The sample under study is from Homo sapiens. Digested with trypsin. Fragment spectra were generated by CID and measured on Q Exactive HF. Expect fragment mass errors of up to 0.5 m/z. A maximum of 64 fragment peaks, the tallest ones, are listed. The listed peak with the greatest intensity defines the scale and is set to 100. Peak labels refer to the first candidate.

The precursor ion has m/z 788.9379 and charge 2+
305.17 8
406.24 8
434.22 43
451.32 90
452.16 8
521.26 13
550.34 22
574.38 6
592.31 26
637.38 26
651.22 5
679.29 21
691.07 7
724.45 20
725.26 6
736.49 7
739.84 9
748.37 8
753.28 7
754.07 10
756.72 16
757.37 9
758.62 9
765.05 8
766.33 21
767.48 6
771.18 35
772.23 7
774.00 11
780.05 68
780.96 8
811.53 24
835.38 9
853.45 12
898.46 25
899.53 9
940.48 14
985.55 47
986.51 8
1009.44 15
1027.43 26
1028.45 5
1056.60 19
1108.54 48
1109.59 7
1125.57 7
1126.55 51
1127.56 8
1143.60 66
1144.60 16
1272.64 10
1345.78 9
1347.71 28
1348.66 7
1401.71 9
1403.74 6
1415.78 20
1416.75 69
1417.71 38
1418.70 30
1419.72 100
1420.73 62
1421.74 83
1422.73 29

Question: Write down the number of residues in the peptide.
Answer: Number of residues: 10.

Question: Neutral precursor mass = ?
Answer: Neutral mass: 1575.861 Da; formula: (m/z − 1.00728) × 2.

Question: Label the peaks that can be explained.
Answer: {"434.22": "b1", "451.32": "y1", "452.16": "y1+i", "521.26": "b2", "550.34": "y2", "574.38": "b3-H2O", "592.31": "b3", "637.38": "y3", "651.22": "a4", "679.29": "b4", "724.45": "y4", "725.26": "y4+i", "748.37": "b5-H2O", "766.33": "b5", "767.48": "b5+i", "780.05": "precursor-H2O^2", "811.53": "y5", "835.38": "b6-H2O", "853.45": "b6", "898.46": "y6", "899.53": "y6+i", "940.48": "b7", "985.55": "y7", "986.51": "y7+i", "1009.44": "b8-H2O", "1027.43": "b8", "1028.45": "b8+i", "1056.60": "y8", "1108.54": "b9-H2O", "1109.59": "b9-H2O+i", "1125.57": "y9-H2O", "1126.55": "b9", "1127.56": "b9+i", "1143.60": "y9", "1144.60": "y9+i"}

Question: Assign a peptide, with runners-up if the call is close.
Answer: [+304.2071]-ESASSSSSVK[+304.2071], secure

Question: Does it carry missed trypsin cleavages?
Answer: None present.

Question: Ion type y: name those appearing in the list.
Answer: y1, y2, y3, y4, y5, y6, y7, y8 and y9.